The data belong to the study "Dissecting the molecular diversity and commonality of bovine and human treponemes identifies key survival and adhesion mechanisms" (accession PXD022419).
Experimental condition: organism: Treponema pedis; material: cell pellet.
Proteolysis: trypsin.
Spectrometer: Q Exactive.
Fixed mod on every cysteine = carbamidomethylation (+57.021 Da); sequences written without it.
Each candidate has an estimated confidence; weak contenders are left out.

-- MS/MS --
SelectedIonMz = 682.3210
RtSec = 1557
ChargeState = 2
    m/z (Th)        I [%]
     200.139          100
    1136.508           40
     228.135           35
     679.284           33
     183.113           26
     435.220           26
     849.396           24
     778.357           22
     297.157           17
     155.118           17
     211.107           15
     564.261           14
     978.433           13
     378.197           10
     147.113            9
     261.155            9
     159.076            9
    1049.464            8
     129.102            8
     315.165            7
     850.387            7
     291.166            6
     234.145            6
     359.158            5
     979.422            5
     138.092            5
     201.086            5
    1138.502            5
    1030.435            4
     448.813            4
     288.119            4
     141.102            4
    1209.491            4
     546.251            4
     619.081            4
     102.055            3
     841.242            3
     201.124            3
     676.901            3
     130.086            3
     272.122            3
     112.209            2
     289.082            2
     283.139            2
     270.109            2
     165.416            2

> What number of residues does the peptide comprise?
14 amino acid residues.

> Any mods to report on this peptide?
None.

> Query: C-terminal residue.
The residue is lysine (K).

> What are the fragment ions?
102.06 imm(E) | 129.10 y1-18 | 130.09 y1-17 | 147.11 y1 | 159.08 internal SA | 183.11 internal LS-18 | 200.14 a2 | 201.09 internal AE | 201.12 internal LS | 211.11 b2-17 | 228.14 b2 | 234.15 y2 | 270.11 internal SAE-18 | 272.12 internal AEA | 288.12 internal SAE | 291.17 y3 | 297.16 b3-18 | 315.17 b3 | 359.16 internal SAEA | 378.20 y4 | 435.22 y5 | 546.25 y6-18 | 564.26 y6 | 679.28 y7 | 778.36 y8 | 849.40 y9 | 978.43 y10 | 1049.46 y11 | 1136.51 y12

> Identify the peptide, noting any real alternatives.
NLSAEAVDEGSGSK, probability 99%

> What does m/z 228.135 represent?
m/z 228.135 is assigned as b2, that is, the first 2 residues (NL), charge 1+.